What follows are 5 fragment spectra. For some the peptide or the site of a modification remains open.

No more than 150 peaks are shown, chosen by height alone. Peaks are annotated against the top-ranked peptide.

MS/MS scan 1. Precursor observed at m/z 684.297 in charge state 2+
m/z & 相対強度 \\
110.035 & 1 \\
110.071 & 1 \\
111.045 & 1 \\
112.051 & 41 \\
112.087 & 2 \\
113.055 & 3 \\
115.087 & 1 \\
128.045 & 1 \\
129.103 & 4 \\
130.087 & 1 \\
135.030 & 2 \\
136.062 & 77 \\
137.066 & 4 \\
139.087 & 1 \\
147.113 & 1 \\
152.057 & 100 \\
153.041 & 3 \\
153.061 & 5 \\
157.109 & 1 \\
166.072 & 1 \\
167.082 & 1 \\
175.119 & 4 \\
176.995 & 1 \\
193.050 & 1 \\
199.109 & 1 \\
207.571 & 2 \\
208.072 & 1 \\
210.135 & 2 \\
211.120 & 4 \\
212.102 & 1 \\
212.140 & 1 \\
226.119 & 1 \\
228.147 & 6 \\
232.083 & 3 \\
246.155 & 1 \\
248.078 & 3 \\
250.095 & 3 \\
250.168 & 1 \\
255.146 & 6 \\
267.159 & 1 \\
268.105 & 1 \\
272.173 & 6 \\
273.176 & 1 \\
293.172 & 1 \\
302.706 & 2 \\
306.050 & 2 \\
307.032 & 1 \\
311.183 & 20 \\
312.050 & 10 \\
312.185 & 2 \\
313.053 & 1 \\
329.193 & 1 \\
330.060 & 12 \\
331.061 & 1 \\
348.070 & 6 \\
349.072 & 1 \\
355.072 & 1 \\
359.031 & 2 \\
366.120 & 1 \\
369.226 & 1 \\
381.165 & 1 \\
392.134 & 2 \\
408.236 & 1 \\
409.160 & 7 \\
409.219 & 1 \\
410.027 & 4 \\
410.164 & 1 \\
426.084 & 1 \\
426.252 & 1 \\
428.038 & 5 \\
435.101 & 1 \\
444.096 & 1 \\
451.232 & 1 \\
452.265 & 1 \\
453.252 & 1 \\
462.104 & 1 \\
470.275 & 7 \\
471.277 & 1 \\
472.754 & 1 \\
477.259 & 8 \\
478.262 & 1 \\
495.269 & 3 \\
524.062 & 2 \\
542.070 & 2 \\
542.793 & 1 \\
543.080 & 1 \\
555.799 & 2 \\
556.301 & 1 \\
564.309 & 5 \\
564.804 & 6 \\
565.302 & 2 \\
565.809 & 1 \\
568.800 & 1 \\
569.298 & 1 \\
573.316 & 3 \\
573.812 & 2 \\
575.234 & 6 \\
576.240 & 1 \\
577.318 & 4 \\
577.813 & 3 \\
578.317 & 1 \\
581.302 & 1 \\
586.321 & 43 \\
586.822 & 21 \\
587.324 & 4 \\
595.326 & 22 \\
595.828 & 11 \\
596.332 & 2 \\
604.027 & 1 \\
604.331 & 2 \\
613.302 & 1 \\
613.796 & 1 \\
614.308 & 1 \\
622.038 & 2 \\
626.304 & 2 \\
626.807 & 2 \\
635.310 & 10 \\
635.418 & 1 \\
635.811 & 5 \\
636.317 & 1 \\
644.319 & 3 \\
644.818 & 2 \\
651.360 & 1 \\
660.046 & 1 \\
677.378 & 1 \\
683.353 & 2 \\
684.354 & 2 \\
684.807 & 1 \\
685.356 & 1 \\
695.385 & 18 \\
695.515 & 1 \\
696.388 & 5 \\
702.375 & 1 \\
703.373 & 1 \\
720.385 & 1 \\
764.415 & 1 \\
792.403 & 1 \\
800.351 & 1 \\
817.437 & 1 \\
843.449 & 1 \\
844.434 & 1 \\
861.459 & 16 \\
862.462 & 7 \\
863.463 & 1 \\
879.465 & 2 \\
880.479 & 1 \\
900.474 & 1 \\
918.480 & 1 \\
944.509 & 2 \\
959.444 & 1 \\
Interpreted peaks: 175.119 (y1); 272.173 (y2); 470.275 (y4); 695.385 (y6); 959.444 (y8); 228.147 (b2); 409.160 (b3); 157.109 (y1-H2O); 255.146 (y2-NH3); 452.265 (y4-H2O); 453.252 (y4-NH3); 581.302 (y5-NH3); 677.378 (y6-H2O); 764.415 (y7-H3PO4); 861.459 (y8-H3PO4); 210.135 (b2-H2O); 211.120 (b2-NH3); 311.183 (b3-H3PO4); 392.134 (b3-NH3); 408.236 (b4-H3PO4); 575.234 (b5-H3PO4); 800.351 (b7-H3PO4); 381.165 (a3); 635.310 (prec-H3PO4^2); 112.087 (imm(R-NH3)); 273.176 (y2+i); 312.185 (b3-H3PO4+i); 410.164 (b3+i); 471.277 (y4+i); 576.240 (b5-H3PO4+i); 635.811 (prec-H3PO4^2+i); 636.317 (prec-H3PO4^2+2i); 696.388 (y6+i); 862.462 (y8-H3PO4+i); 863.463 (y8-H3PO4+2i)
Best match: ART[Phospho]PS[Phospho]PQPTPR
ID confidence: near certain

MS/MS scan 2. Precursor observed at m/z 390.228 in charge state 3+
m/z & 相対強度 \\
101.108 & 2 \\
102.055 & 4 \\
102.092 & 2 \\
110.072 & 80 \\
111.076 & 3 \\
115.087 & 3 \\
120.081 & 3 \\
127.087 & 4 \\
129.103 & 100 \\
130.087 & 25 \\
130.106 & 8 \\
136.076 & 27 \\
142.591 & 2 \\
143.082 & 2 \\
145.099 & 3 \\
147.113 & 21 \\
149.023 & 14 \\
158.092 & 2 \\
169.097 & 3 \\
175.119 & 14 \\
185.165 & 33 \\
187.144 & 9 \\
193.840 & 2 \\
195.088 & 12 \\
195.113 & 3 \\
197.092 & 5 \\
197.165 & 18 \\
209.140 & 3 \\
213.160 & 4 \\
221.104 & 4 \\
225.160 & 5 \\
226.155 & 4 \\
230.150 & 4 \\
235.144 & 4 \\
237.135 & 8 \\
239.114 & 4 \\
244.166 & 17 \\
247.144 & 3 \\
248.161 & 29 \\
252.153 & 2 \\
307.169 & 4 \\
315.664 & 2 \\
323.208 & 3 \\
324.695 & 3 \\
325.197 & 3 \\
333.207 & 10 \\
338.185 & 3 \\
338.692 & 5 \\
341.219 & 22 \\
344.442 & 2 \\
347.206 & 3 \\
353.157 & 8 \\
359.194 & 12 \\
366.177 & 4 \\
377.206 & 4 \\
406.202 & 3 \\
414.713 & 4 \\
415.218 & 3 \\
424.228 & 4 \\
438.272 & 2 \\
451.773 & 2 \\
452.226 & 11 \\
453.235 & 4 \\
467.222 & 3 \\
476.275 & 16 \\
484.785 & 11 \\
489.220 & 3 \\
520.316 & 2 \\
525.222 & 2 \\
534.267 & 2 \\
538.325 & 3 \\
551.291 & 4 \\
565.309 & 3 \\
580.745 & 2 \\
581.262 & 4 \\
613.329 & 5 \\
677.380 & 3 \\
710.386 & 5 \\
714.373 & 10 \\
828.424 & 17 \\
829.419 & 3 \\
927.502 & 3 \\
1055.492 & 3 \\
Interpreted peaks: 147.113 (y1); 248.161 (y2); 377.206 (y3); 476.275 (y4); 613.329 (y5); 307.169 (y5^2); 714.373 (y6); 828.424 (y7); 414.713 (y7^2); 927.502 (y8); 347.206 (b6^2); 129.103 (y1-H2O); 130.087 (y1-NH3); 230.150 (y2-H2O); 359.194 (y3-H2O); 406.202 (y7-NH3^2); 225.160 (b2-NH3); 438.272 (b4-NH3); 538.325 (b5-H2O); 338.692 (b6-NH3^2); 101.108 (a1); 338.185 (int. THV); 353.157 (int. NTH); 366.177 (int. HVE); 452.226 (int. VNTH); 467.222 (int. THVE); 102.055 (imm(E)); 110.072 (imm(H)); 111.076 (imm(H)+i); 130.106 (y1-H2O+i); 415.218 (y7^2+i)
Best match: KLVNTHVETK
ID confidence: near certain

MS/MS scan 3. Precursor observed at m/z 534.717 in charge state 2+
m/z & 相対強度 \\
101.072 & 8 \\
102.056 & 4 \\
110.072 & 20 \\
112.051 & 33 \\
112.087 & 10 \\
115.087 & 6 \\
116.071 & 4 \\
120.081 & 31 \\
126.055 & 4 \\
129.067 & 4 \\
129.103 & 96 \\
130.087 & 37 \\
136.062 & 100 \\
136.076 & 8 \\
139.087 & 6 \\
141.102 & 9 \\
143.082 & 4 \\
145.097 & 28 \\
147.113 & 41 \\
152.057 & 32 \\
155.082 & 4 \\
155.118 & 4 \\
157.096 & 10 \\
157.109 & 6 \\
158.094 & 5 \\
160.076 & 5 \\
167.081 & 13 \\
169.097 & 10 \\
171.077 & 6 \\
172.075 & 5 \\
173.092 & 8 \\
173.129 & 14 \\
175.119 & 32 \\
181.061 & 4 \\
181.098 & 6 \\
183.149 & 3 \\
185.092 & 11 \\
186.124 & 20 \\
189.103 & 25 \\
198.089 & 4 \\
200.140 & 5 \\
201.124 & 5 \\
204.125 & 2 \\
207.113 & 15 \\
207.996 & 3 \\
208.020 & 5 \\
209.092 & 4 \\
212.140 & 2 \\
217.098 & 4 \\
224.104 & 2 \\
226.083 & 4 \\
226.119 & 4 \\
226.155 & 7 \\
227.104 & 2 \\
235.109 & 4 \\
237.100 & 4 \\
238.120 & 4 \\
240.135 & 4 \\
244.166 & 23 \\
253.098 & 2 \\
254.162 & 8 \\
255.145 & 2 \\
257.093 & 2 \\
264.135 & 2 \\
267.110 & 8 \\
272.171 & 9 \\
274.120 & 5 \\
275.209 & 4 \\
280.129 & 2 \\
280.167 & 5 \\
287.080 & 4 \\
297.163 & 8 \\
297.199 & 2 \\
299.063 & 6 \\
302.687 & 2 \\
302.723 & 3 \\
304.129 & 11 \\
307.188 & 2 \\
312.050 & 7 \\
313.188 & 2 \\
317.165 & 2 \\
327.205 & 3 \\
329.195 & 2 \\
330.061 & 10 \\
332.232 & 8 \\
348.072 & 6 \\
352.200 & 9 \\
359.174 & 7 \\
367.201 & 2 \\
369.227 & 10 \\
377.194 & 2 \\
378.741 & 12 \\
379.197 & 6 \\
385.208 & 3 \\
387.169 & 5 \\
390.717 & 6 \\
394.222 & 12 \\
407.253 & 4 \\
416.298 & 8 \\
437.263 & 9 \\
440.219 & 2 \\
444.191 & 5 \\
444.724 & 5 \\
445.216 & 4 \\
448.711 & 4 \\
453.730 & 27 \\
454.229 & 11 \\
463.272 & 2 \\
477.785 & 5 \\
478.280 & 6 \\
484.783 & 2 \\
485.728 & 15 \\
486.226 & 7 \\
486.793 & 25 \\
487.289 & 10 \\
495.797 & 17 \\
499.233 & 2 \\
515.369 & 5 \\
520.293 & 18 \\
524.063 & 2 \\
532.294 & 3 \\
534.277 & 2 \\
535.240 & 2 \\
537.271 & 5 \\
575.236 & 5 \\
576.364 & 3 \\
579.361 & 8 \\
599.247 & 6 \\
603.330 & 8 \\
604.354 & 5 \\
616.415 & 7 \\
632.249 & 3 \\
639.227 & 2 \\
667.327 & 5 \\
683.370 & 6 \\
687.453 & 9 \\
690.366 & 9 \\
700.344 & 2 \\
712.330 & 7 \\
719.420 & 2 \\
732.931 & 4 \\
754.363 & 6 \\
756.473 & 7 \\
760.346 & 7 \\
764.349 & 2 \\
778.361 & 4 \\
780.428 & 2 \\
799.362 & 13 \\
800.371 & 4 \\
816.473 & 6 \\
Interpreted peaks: 147.113 (y1); 275.209 (y2); 332.232 (y3); 463.272 (y4); 520.293 (y5); 667.327 (y6); 754.363 (y7); 129.103 (y1-H2O); 130.087 (y1-NH3); 603.330 (y6-CH4SO); 690.366 (y7-CH4SO); 217.098 (b2-H3PO4); 304.129 (b3-H3PO4); 639.227 (b6-H3PO4); 287.080 (a2); 485.728 (prec-H3PO4^2); 120.081 (imm(F)); 486.226 (prec-H3PO4^2+i)
Best match: S[Phospho]FSM[Oxidation]GMGKK
ID confidence: very likely

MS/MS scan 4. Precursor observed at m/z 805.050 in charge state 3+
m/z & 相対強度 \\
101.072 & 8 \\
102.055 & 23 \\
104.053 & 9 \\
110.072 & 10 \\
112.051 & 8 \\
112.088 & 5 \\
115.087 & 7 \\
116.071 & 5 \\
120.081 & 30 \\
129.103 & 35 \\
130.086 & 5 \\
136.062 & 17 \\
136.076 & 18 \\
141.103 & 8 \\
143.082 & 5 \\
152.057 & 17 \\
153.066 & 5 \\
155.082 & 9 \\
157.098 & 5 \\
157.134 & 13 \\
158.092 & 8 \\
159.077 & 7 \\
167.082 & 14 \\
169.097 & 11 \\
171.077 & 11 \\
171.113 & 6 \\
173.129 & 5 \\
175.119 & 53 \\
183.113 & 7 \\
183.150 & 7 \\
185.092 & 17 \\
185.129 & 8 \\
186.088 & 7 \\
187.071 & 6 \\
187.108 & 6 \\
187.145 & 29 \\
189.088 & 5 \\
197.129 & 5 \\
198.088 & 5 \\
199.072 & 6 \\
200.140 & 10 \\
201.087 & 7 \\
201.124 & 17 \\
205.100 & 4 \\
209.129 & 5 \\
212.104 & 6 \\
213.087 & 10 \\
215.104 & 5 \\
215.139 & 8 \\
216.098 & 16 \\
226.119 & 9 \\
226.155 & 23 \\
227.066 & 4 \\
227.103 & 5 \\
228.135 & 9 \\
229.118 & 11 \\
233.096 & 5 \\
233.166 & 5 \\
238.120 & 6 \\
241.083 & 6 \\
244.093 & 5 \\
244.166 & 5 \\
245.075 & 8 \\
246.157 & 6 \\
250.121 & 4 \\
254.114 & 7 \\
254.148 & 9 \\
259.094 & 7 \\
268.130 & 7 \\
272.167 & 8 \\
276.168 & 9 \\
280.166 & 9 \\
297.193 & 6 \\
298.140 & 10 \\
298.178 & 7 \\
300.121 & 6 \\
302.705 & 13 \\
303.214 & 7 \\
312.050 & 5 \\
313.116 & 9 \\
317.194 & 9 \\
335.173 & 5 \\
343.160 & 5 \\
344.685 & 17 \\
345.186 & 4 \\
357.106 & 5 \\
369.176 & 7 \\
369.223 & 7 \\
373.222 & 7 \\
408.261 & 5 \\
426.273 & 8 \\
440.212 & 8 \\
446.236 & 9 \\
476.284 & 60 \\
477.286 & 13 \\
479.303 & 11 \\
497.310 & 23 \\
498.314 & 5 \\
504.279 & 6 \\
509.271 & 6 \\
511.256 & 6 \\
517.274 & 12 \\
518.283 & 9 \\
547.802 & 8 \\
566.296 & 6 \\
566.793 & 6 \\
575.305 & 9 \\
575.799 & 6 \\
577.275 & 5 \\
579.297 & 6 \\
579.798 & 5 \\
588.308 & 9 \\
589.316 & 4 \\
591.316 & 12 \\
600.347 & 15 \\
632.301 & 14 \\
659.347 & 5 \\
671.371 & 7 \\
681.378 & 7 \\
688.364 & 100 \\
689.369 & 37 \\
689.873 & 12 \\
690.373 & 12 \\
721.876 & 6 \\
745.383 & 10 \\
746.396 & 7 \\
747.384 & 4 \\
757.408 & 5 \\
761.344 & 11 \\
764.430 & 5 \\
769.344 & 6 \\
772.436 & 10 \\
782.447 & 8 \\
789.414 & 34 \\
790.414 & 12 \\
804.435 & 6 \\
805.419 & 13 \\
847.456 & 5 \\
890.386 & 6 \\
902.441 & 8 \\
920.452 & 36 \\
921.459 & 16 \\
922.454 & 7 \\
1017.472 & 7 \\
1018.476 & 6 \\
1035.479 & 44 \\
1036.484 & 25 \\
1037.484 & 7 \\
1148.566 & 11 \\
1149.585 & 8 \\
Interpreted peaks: 175.119 (y1); 276.168 (y2); 476.284 (y4); 591.316 (y5); 688.364 (y6); 344.685 (y6^2); 789.414 (y7); 920.452 (y8); 1035.479 (y9); 1148.566 (y10); 226.155 (b2); 157.098 (b3^2); 426.273 (b4); 497.310 (b5); 782.447 (b8); 158.092 (y1-NH3); 902.441 (y8-H2O); 1017.472 (y9-H2O); 209.129 (b2-NH3); 408.261 (b4-H2O); 479.303 (b5-H2O); 764.430 (b8-H2O); 280.166 (int. PSI-H2O); 298.178 (int. PSI); 300.121 (int. PDS); 343.160 (int. NLD); 104.053 (imm(M)); 112.088 (imm(R-NH3)); 345.186 (y6^2+i); 477.286 (y4+i); 498.314 (b5+i); 689.369 (y6+i); 690.373 (y6+2i); 790.414 (y7+i); 921.459 (y8+i); 922.454 (y8+2i); 1018.476 (y9-H2O+i); 1036.484 (y9+i); 1037.484 (y9+2i)
Best match: KPSIAPSTTS[Phospho]TNLDMTPDSLTR
ID confidence: toss-up
Could also be: KPSIAPSTTST[Phospho]NLDMTPDSLTR [long shot]; KPSIAPSTT[Phospho]STNLDMTPDSLTR [long shot]; KPSIAPS[Phospho]TTSTNLDMTPDSLTR [long shot]
The fragments leave the site open.

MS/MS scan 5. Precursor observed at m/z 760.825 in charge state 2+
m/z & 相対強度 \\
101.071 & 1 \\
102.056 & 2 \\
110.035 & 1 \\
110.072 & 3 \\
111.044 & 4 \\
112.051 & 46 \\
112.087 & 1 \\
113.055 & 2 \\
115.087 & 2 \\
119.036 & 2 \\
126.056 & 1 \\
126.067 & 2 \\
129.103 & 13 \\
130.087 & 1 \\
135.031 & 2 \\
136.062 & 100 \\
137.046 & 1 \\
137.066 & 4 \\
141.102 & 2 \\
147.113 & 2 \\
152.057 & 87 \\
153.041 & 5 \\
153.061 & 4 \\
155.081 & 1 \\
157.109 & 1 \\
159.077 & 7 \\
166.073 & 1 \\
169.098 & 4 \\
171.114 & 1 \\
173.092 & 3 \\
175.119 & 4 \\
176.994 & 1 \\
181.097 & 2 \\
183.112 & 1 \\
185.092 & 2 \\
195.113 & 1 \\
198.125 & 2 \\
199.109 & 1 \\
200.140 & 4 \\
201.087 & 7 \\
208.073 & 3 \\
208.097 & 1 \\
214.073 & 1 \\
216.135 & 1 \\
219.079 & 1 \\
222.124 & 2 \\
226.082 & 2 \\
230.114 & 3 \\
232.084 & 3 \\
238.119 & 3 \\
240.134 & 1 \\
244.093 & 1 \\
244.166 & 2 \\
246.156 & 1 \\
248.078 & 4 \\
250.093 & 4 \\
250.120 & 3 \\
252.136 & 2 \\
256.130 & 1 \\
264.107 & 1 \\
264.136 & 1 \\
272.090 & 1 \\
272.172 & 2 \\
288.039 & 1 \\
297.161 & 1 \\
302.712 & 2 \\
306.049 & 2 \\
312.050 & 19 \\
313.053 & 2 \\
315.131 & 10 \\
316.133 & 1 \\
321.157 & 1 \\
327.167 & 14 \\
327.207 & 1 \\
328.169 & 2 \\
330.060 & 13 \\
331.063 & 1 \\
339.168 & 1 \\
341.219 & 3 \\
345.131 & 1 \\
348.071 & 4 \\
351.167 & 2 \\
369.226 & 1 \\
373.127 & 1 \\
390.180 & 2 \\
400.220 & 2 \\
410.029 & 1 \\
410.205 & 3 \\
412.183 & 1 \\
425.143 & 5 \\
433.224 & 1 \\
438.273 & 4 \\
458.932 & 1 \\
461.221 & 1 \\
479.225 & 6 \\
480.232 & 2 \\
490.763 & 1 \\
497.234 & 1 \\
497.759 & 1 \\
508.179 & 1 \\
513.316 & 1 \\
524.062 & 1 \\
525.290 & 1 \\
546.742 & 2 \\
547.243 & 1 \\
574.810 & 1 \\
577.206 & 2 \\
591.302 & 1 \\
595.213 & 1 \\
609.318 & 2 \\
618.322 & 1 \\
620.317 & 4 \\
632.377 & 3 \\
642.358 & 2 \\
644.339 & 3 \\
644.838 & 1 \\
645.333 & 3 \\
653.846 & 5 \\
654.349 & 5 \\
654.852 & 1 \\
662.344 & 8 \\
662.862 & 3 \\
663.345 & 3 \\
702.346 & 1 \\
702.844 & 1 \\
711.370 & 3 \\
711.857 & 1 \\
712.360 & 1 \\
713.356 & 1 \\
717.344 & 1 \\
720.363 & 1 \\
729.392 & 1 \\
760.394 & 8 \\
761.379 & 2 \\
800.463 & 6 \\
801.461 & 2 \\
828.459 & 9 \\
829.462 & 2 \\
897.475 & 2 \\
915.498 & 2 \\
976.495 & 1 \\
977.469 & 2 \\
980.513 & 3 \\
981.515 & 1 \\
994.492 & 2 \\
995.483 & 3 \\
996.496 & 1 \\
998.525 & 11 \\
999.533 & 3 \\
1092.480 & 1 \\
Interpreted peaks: 425.143 (y4); 513.316 (b4); 642.358 (b5); 729.392 (b6); 828.459 (b7); 915.498 (b8); 159.077 (y2-H3PO4); 230.114 (y3-H3PO4); 327.167 (y4-H3PO4); 508.179 (y5-H3PO4); 595.213 (y6-H3PO4); 711.370 (b6-H2O); 897.475 (b8-H2O); 998.525 (b9-H3PO4); 800.463 (a7); 102.056 (imm(E)); 112.087 (imm(R-NH3)); 328.169 (y4-H3PO4+i); 801.461 (a7+i); 829.462 (b7+i); 999.533 (b9-H3PO4+i)
Best match: RKVEESVST[Phospho]PAS[Phospho]A
ID confidence: very likely

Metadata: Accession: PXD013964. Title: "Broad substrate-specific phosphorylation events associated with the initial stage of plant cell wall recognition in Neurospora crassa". The sample derives from Neurospora crassa. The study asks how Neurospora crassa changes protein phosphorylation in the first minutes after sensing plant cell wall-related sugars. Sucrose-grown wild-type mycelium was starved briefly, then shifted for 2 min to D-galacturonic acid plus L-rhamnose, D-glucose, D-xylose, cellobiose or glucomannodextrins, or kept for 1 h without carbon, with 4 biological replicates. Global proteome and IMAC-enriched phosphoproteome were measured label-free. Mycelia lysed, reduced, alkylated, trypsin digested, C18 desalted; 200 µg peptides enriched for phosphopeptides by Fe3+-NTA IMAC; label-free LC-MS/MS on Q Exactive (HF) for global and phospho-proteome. Protease: trypsin.